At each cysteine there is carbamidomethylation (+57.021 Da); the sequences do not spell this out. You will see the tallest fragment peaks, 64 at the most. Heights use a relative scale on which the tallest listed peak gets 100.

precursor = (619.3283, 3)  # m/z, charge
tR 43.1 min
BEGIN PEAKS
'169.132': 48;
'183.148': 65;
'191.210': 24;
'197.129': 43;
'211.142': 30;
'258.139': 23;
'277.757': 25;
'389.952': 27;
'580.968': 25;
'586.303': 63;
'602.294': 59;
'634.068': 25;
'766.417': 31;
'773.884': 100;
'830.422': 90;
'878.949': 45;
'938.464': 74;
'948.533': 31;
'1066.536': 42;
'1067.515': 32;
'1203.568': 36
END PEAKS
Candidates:
#1 VPLTEIHQGDFSPLFR: 90%
Mass error: +0.1 ppm
Matched intensity: 77%
Precursor neutral mass: 1854.963 Da
Ions assigned:
BEGIN PEAKS
'169.132': 48 "a2";
'183.148': 65 "PL-CO internal";
'191.210': 24 "?";
'197.129': 43 "b2";
'211.142': 30 "PL internal";
'258.139': 23 "?";
'277.757': 25 "?";
'389.952': 27 "?";
'580.968': 25 "?";
'586.303': 63 "y15^3";
'602.294': 59 "y10^2";
'634.068': 25 "?";
'766.417': 31 "y6";
'773.884': 100 "y13^2";
'830.422': 90 "y14^2";
'878.949': 45 "y15^2";
'938.464': 74 "y8";
'948.533': 31 "?";
'1066.536': 42 "y9";
'1067.515': 32 "?";
'1203.568': 36 "y10"
END PEAKS

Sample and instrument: The protein sample was treated with trypsin for digestion. Instrument used: Orbitrap Exploris 480. Fragmentation used: HCD.